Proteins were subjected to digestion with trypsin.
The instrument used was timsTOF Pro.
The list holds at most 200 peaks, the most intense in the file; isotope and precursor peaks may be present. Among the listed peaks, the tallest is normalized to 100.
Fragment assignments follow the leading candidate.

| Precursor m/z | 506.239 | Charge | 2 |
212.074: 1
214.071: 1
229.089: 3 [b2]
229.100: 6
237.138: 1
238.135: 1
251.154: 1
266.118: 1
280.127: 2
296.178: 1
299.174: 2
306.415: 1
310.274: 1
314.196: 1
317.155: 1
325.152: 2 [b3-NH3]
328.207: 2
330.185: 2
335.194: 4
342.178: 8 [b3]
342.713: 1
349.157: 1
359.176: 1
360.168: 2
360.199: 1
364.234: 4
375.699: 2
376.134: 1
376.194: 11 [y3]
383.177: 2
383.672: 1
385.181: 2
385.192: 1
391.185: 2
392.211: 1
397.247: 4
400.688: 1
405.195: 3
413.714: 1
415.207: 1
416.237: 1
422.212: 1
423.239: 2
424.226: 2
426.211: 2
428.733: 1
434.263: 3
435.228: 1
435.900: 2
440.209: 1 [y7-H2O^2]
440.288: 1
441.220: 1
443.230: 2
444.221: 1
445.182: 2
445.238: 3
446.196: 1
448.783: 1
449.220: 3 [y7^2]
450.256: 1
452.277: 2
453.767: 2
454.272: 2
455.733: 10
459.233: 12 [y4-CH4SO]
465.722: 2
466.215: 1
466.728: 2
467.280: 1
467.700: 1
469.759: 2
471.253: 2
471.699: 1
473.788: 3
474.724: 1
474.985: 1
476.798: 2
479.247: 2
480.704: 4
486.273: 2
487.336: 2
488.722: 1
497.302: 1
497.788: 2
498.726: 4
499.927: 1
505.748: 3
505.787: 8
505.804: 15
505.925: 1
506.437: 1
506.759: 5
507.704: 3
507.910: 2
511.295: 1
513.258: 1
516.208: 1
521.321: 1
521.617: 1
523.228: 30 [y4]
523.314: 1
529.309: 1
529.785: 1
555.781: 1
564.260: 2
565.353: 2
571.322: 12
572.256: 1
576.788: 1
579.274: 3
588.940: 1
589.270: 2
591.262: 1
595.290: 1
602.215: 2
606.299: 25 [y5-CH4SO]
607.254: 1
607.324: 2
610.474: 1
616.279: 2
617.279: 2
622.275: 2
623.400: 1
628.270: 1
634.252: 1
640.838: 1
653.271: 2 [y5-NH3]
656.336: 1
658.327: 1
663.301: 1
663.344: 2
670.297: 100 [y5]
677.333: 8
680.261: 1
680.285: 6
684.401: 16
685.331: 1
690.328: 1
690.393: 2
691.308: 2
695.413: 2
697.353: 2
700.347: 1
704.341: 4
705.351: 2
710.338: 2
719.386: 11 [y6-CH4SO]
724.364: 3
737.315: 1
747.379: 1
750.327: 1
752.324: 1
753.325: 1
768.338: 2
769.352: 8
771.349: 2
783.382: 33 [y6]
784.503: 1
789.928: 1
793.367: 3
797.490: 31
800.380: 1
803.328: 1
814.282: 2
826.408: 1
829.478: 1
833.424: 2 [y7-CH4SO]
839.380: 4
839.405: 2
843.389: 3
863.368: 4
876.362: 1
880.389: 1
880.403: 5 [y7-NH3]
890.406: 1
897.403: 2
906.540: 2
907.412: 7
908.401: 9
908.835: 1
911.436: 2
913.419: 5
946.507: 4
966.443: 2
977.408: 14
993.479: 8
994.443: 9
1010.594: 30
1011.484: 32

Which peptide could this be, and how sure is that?
NNIFM(ox)SNR
Estimated confidence: highly likely, 95%

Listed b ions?
b2 and b3.

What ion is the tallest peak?
That peak, m/z 670.297, is y5: the last 5 residues (FMSNR), charge 1+.

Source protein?
Myeloperoxidase (MPO, A6QPT4), residues 689 to 696.